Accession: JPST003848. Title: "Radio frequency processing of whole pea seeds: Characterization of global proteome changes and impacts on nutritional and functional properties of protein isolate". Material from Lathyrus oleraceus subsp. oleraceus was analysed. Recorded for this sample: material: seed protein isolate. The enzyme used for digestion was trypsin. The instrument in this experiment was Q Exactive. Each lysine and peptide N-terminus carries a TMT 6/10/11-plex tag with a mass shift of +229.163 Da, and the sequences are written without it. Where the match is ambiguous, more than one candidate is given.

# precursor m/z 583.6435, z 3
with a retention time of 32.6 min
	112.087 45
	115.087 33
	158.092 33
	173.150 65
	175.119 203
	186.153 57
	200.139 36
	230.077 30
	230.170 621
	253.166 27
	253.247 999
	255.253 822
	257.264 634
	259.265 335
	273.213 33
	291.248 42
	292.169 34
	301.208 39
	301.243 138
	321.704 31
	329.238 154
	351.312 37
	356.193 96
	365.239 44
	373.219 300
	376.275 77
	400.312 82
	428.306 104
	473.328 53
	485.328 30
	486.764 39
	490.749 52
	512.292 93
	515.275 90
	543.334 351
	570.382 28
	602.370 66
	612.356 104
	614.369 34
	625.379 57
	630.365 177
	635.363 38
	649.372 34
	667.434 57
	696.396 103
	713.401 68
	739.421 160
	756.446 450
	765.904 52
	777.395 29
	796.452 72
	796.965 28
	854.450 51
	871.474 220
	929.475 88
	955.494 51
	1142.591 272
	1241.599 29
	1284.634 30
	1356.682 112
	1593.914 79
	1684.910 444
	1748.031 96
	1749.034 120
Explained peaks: y1 at 175.119, y3 at 373.219, y5 2+ at 321.704, y6 at 756.446, y7 at 871.474, y8 2+ at 486.764, b1 at 329.238, b2 at 428.306, b3 at 543.334, b4 at 630.365, b5 at 777.395, y1-NH3 at 158.092, y3-NH3 at 356.193, y4-NH3 at 512.292, y5-NH3 at 625.379, y6-NH3 at 739.421, y7-NH3 at 854.450, y8-NH3 at 955.494, y10-CH4SO at 1142.591, y12-CH4SO at 1356.682, b4-H2O at 612.356, b5-CH4SO at 713.401, b7-CH4SO at 929.475, a1 at 301.243, a2 at 400.312, a4 at 602.370, immonium R-NH3 at 112.087, tag ion at 230.170
Peptide: VVDSM[Oxidation]TDNLRPTR
Certainty: very high, 99%
Mods: oxidation on M5; Monoisotopic mass: 1747.9090 Da; Precursor mass error: -0.2 ppm; Order not fixed by the main ion series: L9-R10, P11-T12